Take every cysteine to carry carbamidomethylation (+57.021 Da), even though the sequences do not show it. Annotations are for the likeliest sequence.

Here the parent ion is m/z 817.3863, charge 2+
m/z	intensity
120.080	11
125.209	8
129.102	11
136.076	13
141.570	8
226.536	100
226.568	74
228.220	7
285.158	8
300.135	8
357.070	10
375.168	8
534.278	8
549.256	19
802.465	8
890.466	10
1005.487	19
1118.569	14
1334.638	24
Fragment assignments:
* 549.256 = y(4)
* 890.466 = y(7)
* 1005.487 = y(8)
* 1118.569 = y(9)
* 1334.638 = y(11)
* 300.135 = b(3)
Plausible peptides:
#1 NGQSEIDILDWMGR, probability 0.90
Modifications: none | Elemental formula: C69H108N20O24S | Explained intensity: 25% | Observed mass: 1632.758 Da

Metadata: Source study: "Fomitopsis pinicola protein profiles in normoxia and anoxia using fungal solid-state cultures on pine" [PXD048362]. Sample from Fomitopsis pinicola. Protein digestion was performed with trypsin. Instrument of acquisition: Orbitrap Exploris 480.